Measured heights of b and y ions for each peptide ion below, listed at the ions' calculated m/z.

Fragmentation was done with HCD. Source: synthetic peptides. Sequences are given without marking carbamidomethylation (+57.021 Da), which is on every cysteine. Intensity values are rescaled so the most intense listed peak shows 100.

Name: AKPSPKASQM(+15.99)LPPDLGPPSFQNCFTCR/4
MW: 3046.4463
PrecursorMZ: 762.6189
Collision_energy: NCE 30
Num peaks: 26
175.119 18 y1
200.139 35 b2
299.171 3 b9 3+
335.150 10 y2
384.224 3 b4
436.197 21 y3
521.771 3 b10 2+
566.737 3 y8 2+
578.313 17 b11 2+
583.266 27 y4
626.840 5 b12 2+
658.779 14 y10 2+
688.359 3 b20 3+
707.306 100 y11 2+
732.879 36 b14 2+
735.816 12 y12 2+
789.421 15 b15 2+
817.932 84 b16 2+
857.339 50 y6
946.925 21 y16 2+
958.501 5 b19 2+
985.398 35 y7
1132.466 13 y8
1155.619 27 b11
1219.498 12 y9
1316.551 50 y10

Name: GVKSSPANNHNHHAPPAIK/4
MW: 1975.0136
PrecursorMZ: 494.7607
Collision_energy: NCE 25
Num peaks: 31
147.113 29 y1
157.097 11 b2
263.173 21 y5 2+
278.658 13 b6 2+
367.221 56 y7 2+
372.224 7 b4
428.287 8 y4
459.256 10 b5
460.889 66 b13 3+
474.245 8 y13 3+
484.568 100 b14 3+
492.772 15 y9 2+
496.749 11 b10 2+
506.596 33 y14 3+
516.919 6 b15 3+
525.340 88 y5
553.771 8 b11 2+
561.302 11 y10 2+
564.617 60 y16 3+
572.949 41 b17 3+
596.377 26 y6
607.315 67 y17 3+
610.643 31 b18 3+
618.323 16 y11 2+
622.300 54 b12 2+
627.346 8 b7
675.345 30 y12 2+
726.348 29 b14 2+
733.436 6 y7
759.390 8 y14 2+
858.919 15 b17 2+

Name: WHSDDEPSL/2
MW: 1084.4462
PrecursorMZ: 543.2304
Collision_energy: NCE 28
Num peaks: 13
110.071 3 immonium H
132.102 32 y1
219.134 10 y2
316.187 56 y3
324.146 20 b2
385.641 3 b6 2+
411.178 3 b3
434.167 9 b7 2+
477.683 3 b8 2+
526.204 3 b4
641.231 11 b5
770.274 100 b6
954.359 17 b8

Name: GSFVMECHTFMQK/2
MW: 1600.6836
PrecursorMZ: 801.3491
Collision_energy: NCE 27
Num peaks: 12
147.113 23 y1
292.129 56 b3
391.198 27 b4
406.212 49 y3
606.254 63 y9 2+
655.788 23 y10 2+
791.387 21 y6
951.418 63 y7
1080.460 65 y8
1211.501 100 y9
1310.569 15 y10
1455.585 17 b12

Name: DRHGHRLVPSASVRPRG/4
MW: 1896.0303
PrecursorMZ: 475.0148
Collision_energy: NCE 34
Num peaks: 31
156.077 1 b4 3+
165.100 3 y3 2+
243.151 1 y4 2+
272.135 13 b2
292.685 6 y5 2+
302.141 5 b5 2+
309.510 7 y9 3+
324.514 8 b8 3+
329.193 24 y3
336.201 3 y6 2+
356.865 3 b9 3+
380.191 20 b6 2+
385.876 3 b10 3+
409.194 3 b3
409.555 2 b11 3+
415.236 5 y8 2+
432.262 18 y12 3+
436.734 6 b7 2+
438.566 2 b12 3+
463.762 100 y9 2+
477.948 13 y13 3+
486.268 33 b8 2+
496.955 25 y14 3+
513.296 24 y10 2+
523.622 8 b14 3+
542.641 61 y15 3+
569.838 35 y11 2+
578.310 20 b10 2+
594.675 4 y16 3+
613.829 20 b11 2+
657.345 12 b12 2+